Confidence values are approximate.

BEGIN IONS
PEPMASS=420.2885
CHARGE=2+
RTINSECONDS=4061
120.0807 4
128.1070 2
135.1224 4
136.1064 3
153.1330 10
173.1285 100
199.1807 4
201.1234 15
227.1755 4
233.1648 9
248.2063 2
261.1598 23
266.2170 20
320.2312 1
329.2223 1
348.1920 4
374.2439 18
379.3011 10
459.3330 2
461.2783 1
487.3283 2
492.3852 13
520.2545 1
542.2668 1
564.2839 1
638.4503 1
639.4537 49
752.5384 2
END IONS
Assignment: SLFLIIK[Label:13C(6)]
Probability correct: 50%
Alternative assignments: SLFILLK[Label:13C(6)] [50%]
These differ only by I and L, which have the same mass.
Observed mass: 838.562 Da
Marked peaks, assuming the first: 120.0807 [imm. F], 135.1224 [y1-H2O+], 136.1064 [y1-NH3+], 153.1330 [y1+], 173.1285 [a2+], 199.1807 [internal LI-CO], 201.1234 [b2+], 227.1755 [internal LI], 233.1648 [internal LF-CO], 248.2063 [y2-H2O+], 261.1598 [internal LF], 266.2170 [y2+], 320.2312 [y5++], 348.1920 [b3+], 374.2439 [internal LFL], 379.3011 [y3+], 461.2783 [b4+], 487.3283 [internal LFLI], 492.3852 [y4+], 639.4537 [y5+], 752.5384 [y6+]

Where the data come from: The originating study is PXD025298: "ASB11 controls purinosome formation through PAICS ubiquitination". The sample was taken from Homo sapiens. The sample: material: kidney cells; treatment: proteasome inhibitor MG132; dose: 1 mM; time: 16 hours; medium: SILAC DMEM with 10% dialyzed fetal bovine serum; extract: K-ε-GG ubiquitin remnant peptide enrichment; method: SILAC (heavy Arg10/Lys6 vs light), Orbitrap Elite; silac mix: ASB11 overexpression (heavy) vs empty vector (light). Digest: trypsin. MS2 fragmentation method: HCD.